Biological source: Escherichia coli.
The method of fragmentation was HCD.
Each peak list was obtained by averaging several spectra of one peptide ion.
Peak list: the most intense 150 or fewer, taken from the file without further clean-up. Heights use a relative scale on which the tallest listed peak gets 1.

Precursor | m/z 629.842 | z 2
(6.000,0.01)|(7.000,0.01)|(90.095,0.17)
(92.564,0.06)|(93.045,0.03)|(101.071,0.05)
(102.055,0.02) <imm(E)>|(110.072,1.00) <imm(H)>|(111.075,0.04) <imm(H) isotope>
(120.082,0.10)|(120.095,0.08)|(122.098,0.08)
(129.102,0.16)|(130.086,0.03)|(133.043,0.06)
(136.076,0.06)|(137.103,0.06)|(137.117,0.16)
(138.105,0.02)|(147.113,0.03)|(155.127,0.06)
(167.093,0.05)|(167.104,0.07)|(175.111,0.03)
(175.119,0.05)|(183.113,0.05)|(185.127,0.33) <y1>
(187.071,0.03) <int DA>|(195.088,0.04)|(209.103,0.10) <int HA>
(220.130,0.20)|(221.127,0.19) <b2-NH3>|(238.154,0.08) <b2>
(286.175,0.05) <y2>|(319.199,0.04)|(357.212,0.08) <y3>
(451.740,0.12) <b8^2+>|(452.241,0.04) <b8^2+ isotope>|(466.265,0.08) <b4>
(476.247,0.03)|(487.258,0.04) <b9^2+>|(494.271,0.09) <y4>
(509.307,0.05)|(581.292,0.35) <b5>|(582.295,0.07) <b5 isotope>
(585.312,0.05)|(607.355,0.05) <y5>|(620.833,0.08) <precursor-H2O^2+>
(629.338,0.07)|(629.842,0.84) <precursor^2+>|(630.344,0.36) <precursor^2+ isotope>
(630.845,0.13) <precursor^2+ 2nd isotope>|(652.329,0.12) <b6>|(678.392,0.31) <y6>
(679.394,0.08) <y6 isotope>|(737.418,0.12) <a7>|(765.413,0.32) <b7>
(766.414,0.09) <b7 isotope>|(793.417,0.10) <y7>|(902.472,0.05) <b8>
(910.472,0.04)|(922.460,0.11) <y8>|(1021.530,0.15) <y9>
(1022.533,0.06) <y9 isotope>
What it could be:
1) AR(+10.01)VEDALHATR(+10.01) [99%]
Formula: C39[13C]12H87N11[15N]8O17; Backbone bonds with an ion: 9 of 10; Source protein: Chaperonin GroEL (groEL, P0A6F5); Residues the ladder does not order: A1-R2